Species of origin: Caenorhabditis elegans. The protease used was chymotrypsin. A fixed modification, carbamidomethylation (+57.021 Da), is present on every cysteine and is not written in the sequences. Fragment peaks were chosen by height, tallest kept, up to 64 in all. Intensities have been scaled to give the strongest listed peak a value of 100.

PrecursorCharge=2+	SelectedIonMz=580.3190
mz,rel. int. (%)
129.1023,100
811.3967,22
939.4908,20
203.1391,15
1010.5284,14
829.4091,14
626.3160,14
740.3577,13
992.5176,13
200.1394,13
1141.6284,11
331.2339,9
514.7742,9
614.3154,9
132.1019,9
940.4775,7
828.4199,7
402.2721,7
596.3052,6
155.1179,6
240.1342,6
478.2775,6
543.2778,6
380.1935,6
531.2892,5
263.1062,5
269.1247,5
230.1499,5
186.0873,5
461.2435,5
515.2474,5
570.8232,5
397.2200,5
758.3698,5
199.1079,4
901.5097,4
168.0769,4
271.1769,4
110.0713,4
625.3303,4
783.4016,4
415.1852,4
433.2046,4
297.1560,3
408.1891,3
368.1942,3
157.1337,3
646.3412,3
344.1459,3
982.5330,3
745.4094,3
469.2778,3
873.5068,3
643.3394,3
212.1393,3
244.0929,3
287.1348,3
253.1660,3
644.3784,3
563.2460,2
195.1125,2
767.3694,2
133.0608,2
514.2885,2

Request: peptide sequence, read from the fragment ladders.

For the precursor at m/z 580.3190 in charge state 2+, the neutral mass is 1158.623 Da.

In the y series, reading runs from the C-terminus and begins at water plus a proton (19.018):
y1 132.1019: +113.0841 = L/I
y2 203.1391: +71.0372 = A
y3 331.2339: +128.0948 = K
y4 402.2721: +71.0382 = A
y6 646.3412: +244.0691 = maybe D + E, or M(+15.99) + P; order not shown
y7 745.4094: +99.0682 = V
y8 873.5068: +128.0974 = K
Subtracting the last y ion from MH+: 286.12 = an open gap

Take a proton (1.007) as the start and read the b series from the N-terminus:
b2 186.0873: +185.0800 = maybe A + N, or G + Q; order not shown
b3 287.1348: +101.0475 = T
b? 643.3394: +356.2046 = an open gap
b? 758.3698: +115.0304 = D
b? 829.4091: +71.0393 = A
Difference between MH+ less water and the last b ion: 312.21 = possibly R + R

Given the precursor mass, the b ion at 643.3394 and the y ion at 646.3412 break bonds that are 129.04 apart: E

Together the steps give {185.0800}TKVEDAKAL, with each open stretch written as its mass. L is written for L/I.

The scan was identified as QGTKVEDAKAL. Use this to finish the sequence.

185.0800: QG, 185.080 by calculation
Calculated mass 1158.624 Da; observed 1158.623 Da.

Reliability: 0.99
Fragment matches:
- y1, 132.1019
- y2, 203.1391
- y3, 331.2339
- y4, 402.2721
- y6, 646.3412
- y7, 745.4094
- y8, 873.5068
- b2, 186.0873
- b3, 287.1348
- b6, 643.3394
- b7, 758.3698
- b8, 829.4091
- b10²⁺, 514.7742
- b2-H2O, 168.0769
- b3-H2O, 269.1247
- b4-H2O, 397.2200
- b6-H2O, 625.3303
- b6-NH3, 626.3160
- b7-H2O, 740.3577
- b8-H2O, 811.3967
- b9-H2O, 939.4908
- b9-NH3, 940.4775
- b10-H2O, 1010.5284
- internal AK, 200.1394
- internal TK-H2O, 212.1393
- internal TK, 230.1499
- internal AKA, 271.1769
- internal VED, 344.1459
- internal VEDA, 415.1852